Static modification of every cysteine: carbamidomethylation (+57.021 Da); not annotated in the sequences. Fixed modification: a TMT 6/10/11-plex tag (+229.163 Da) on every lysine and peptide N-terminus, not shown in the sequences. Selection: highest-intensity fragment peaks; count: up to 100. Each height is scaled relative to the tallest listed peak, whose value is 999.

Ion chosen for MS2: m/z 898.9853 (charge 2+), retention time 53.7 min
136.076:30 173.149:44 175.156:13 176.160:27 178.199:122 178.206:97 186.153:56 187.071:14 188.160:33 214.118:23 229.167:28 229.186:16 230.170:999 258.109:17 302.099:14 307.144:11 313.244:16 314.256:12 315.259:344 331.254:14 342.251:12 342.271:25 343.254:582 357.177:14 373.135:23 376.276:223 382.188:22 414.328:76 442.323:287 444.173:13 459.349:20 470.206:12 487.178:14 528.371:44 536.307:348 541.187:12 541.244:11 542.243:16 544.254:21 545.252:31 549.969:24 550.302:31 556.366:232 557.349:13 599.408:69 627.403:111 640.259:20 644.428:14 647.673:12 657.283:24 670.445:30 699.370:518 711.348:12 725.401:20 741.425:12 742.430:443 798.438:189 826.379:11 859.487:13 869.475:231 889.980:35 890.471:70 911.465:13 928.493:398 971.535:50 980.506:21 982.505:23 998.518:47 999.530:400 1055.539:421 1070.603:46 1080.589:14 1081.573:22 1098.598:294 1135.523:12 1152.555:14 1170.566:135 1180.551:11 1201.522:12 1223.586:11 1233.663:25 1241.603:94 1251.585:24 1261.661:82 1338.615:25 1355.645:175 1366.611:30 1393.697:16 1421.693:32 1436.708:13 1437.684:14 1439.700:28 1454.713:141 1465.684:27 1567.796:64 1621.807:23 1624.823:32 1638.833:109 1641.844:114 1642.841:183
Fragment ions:
* 376.28 = y1
* 536.31 = y2
* 699.37 = y3
* 798.44 = y4
* 869.48 = y5
* 998.52 = y6
* 1055.54 = y7
* 1170.57 = y8
* 1241.60 = y9
* 1355.65 = y10
* 1454.71 = y11
* 343.25 = b1
* 442.32 = b2
* 556.37 = b3
* 627.40 = b4
* 742.43 = b5
* 928.49 = b7
* 999.53 = b8
* 1098.60 = b9
* 1261.66 = b10
* 1421.69 = b11
* 980.51 = y6-18
* 1152.56 = y8-18
* 1223.59 = y9-18
* 1338.62 = y10-17
* 1436.71 = y11-18
* 1437.68 = y11-17
* 725.40 = b5-17
* 911.47 = b7-17
* 982.51 = b8-17
* 1080.59 = b9-18
* 1081.57 = b9-17
* 315.26 = a1
* 414.33 = a2
* 528.37 = a3
* 599.41 = a4
* 971.54 = a8
* 1070.60 = a9
* 1233.66 = a10
* 1393.70 = a11
* 889.98 = parent-18^2
* 890.47 = parent-17^2
* 187.07 = int(AD)
* 214.12 = int(VN)
* 258.11 = int(GEA)
* 302.10 = int(DGE)
* 357.18 = int(GEAV)
* 373.14 = int(ADGE)
* 136.08 = Y immonium
* 230.17 = whole tag
Peptide: LVNADGEAVYCK
P(correct): 0.99
Also possible: none found
Modifications: only the fixed ones
Explained intensity: 83%
Cleavages seen: 11 of 11
Measured neutral mass: 1795.956 Da

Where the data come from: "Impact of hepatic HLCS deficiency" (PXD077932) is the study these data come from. Source organism: Mus musculus. Sample conditions: run type: fraction series; material: liver; genotype: Hlcs floxed; time: 24 h fasted; tmt mix: eGFP-injected control and iCre-injected Hlcs liver knockout; fraction: 5. Protein digestion was performed with trypsin. Measured on Orbitrap Fusion Lumos (HCD).